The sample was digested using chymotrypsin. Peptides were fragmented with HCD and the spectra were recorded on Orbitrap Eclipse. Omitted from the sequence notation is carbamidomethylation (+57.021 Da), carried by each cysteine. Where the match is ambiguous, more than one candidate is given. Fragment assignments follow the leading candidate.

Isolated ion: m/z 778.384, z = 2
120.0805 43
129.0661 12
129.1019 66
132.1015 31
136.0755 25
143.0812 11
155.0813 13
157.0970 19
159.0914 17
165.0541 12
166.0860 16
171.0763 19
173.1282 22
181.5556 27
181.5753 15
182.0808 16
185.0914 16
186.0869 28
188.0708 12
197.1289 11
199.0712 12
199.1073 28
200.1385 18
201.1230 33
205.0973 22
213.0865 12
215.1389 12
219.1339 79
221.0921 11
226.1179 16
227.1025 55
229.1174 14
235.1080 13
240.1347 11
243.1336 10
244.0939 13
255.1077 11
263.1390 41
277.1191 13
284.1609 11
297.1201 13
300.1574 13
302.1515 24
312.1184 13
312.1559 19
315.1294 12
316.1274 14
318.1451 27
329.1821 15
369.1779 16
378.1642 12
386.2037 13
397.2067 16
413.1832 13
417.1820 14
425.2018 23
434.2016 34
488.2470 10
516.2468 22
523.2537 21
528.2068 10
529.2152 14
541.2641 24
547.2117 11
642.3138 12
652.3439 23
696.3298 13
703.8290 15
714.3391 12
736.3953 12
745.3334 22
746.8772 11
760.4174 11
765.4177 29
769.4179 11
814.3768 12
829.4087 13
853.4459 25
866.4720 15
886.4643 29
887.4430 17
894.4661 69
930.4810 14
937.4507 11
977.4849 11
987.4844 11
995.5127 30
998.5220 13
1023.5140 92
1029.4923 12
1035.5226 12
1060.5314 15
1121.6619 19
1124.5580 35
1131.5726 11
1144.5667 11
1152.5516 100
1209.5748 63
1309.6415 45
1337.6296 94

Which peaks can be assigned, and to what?
y1 +L = 132.1015; y2 +S = 219.1339; y9 = 1060.5314; y10 +A = 1131.5726; b3 +(pyro)-QEA = 312.1184; b4 +L = 425.2018; b6 +AR = 652.3439; b7 +L = 765.4177; b8 +E = 894.4661; b9 +E = 1023.5140; b10 +E = 1152.5516; b11 +G = 1209.5748; b12 +Q = 1337.6296; y2-H2O = 201.1230; y3-H2O = 329.1821; y4-H2O = 386.2037; b13-H2O(2+) = 703.8290; a2 = 213.0865; a4 = 397.2067; a8 = 866.4720; a9 = 995.5127; a10 = 1124.5580; a12 = 1309.6415; internal EGQ-H2O = 297.1201; internal EGQ = 315.1294

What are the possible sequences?
(pyro)-QEALARLEEEGQSL
Reliability: 99%

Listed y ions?
y1, y2, y9 and y10.

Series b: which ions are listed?
b3, b4, b6, b7, b8, b9, b10, b11 and b12.

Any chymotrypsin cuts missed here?
Yes: after L4 and L7 (2 in all).